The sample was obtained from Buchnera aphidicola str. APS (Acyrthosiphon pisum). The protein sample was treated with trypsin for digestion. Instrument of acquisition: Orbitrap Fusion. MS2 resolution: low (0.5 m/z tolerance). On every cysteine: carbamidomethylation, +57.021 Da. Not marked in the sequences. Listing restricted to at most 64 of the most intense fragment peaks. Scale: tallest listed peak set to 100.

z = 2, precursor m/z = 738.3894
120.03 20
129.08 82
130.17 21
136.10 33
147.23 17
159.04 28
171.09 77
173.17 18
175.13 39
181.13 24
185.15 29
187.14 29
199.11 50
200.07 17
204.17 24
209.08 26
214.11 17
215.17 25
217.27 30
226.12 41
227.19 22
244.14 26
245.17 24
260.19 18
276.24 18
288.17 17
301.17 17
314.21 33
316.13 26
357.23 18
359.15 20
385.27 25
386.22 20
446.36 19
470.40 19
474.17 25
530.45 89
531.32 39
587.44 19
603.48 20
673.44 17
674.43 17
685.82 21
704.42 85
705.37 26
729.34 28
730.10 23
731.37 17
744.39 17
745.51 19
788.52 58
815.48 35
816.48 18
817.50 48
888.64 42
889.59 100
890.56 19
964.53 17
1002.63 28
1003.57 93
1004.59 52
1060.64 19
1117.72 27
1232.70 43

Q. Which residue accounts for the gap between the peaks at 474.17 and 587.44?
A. Gap of 113.27 observed, consistent with residue mass 113.08 for leucine or isoleucine (L/I).

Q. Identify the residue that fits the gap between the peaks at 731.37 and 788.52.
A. With a residue mass of 57.02, glycine (G) matches the gap of 57.15.

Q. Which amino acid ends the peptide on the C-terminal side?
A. Residue: arginine (R).

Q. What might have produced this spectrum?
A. DKDDLTGQTLITR
Reliability: very strong

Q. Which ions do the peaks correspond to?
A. 889.59 = y8; 788.52 = y7; 1232.70 = y11; 226.12 = b2-H2O; 175.13 = y1; 729.34 = prec-H2O++; 1002.63 = y9; 1117.72 = y10; 244.14 = b2; 474.17 = b4; 359.15 = b3; 603.48 = y5; 587.44 = b5; 745.51 = b7; 890.56 = y8 iso1; 276.24 = y2; 731.37 = y6

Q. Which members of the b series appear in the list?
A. b2, b3, b4, b5 and b7.